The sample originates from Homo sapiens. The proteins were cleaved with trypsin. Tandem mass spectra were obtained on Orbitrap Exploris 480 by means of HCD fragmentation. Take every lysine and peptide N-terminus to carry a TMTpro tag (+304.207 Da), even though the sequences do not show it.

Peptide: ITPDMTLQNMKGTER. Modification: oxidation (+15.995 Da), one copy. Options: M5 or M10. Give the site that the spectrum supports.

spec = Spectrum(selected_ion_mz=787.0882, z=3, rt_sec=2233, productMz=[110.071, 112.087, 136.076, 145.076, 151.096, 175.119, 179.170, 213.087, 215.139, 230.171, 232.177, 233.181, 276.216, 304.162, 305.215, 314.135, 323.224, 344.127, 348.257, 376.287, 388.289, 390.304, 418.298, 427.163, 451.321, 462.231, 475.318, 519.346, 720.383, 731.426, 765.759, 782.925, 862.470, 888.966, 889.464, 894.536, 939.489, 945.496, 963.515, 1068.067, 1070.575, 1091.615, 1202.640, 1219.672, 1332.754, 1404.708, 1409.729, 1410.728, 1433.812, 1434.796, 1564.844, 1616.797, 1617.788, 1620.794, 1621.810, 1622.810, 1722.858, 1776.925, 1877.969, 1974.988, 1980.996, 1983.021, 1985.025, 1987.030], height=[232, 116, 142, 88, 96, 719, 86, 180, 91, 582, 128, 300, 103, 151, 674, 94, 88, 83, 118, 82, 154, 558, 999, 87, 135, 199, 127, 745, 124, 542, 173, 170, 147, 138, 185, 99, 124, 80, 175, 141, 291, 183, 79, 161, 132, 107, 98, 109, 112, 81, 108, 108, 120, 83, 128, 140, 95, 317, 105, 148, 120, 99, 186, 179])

What is seen for b5 at 862.470 and b6 at 963.515 fits M10 and does not fit M5. Answer: M10 (ITPDMTLQNM[+15.9949]KGTER).

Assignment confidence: near certain
Fragment annotation: 112.087 = Imm-R-NH3, 175.119 = y1, 304.162 = y2, 305.215 = cleaved tag, 314.135 = internal TPD, 344.127 = internal PDM, 390.304 = a1, 418.298 = b1, 462.231 = y4, 519.346 = b2, 731.426 = b4, 765.759 = parent-CH4SO+++, 862.470 = b5, 894.536 = y5, 945.496 = b6-H2O, 963.515 = b6, 1091.615 = y7-CH4SO, 1219.672 = y8-CH4SO, 1332.754 = y9-CH4SO, 1433.812 = y10-CH4SO, 1564.844 = y11-CH4SO, 1776.925 = y13-CH4SO, 1877.969 = y14-CH4SO